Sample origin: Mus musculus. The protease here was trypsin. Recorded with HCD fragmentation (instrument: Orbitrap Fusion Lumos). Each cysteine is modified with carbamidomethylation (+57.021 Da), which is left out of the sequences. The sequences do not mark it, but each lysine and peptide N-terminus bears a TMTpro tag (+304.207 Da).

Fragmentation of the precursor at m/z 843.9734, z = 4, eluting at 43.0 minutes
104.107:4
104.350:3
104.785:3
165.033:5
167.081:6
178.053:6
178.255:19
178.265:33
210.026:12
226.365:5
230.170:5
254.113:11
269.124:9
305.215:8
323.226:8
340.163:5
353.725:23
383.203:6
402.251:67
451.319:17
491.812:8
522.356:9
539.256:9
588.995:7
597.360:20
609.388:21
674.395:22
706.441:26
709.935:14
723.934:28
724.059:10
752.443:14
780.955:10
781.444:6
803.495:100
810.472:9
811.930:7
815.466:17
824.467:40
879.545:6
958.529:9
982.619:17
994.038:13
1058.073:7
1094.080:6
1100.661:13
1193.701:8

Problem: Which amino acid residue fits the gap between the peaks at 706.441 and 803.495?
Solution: The separation is 97.054, consistent with proline (P) at residue mass 97.053.

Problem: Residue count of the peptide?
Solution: 30 residues.

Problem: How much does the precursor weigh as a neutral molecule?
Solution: 3371.864 Da; that is (m/z − 1.00728) times 4.

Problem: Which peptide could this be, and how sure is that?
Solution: KTGSPGGPGVGGSPGGGAAGASPSLPPSAK
Est. probability: 0.99

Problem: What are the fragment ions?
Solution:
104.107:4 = n/a
104.350:3 = n/a
104.785:3 = n/a
165.033:5 = n/a
167.081:6 = n/a
178.053:6 = n/a
178.255:19 = n/a
178.265:33 = n/a
210.026:12 = n/a
226.365:5 = n/a
230.170:5 = n/a
254.113:11 = n/a
269.124:9 = GGPG internal
305.215:8 = tag ion
323.226:8 = n/a
340.163:5 = PGGGA internal
353.725:23 = y4++
383.203:6 = n/a
402.251:67 = y5++
451.319:17 = y1
491.812:8 = b4++
522.356:9 = y2
539.256:9 = n/a
588.995:7 = n/a
597.360:20 = b7++
609.388:21 = y3
674.395:22 = b9++
706.441:26 = y4
709.935:14 = n/a
723.934:28 = b10++
724.059:10 = n/a
752.443:14 = b11++
780.955:10 = b12++
781.444:6 = n/a
803.495:100 = y5
810.472:9 = n/a
811.930:7 = n/a
815.466:17 = b13-H2O++
824.467:40 = b13++
879.545:6 = n/a
958.529:9 = b17++
982.619:17 = b4
994.038:13 = b18++
1058.073:7 = b20++
1094.080:6 = n/a
1100.661:13 = y8
1193.701:8 = b7

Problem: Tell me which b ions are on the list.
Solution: b4, b7, b9, b10, b11, b12, b13, b17, b18 and b20.

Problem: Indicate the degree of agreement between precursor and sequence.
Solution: The m/z should be 843.9728 in theory, so the error is +0.8 ppm.

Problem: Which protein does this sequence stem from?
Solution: Cytoplasmic dynein 1 light intermediate chain 1 (Dync1li1, Q8R1Q8), residues 455 to 484.

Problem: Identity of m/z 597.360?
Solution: mz=597.360; ion=b7++; description=the first 7 residues (KTGSPGG), charge 2+